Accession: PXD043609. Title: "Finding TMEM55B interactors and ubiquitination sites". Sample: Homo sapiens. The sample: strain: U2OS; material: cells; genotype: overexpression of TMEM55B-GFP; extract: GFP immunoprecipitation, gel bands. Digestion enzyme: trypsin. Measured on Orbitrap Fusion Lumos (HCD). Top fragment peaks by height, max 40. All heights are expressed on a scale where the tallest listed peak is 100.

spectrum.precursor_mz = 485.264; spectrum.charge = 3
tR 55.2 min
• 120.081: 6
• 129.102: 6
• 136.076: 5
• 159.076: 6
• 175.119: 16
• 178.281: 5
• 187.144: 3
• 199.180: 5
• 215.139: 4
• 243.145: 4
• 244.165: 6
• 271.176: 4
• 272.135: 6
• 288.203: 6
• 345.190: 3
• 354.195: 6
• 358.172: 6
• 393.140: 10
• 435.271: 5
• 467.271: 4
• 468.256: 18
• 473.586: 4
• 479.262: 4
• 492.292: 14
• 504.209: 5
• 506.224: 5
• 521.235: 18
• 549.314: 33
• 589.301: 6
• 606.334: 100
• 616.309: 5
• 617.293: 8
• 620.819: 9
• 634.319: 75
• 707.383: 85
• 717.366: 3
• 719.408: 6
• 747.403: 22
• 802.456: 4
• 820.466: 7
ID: KNDYIITGGGFLR - 99%
Modified residues: none; Molecular formula: C66H104N18O19; Calculated monoisotopic mass: 1452.7725 Da; Share of listed intensity explained: 87%; Bonds covered: 11 of 12; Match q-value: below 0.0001; Species: Homo sapiens; Observed mass: 1452.770 Da; Order not fixed by the main ion series: K1-N2
Peak annotations: 606.334 y6; 707.383 y7; 634.319 b5; 549.314 y5; 747.403 b6; 521.235 b4; 175.119 y1; 492.292 y4; 393.140 NDY internal; 617.293 b5-NH3; 820.466 y8; 159.076 TG internal; 120.081 F immonium; 354.195 y7++; 719.408 a6; 358.172 b3; 288.203 y2; 136.076 Y immonium; 435.271 y3; 506.224 NDYI internal; 616.309 b5-H2O; 504.209 b4-NH3; 802.456 y8-H2O; 243.145 b2; 479.262 precursor-H2O+++; 215.139 IT internal; 271.176 y2-NH3; 187.144 IT-CO internal; 345.190 y7-H2O++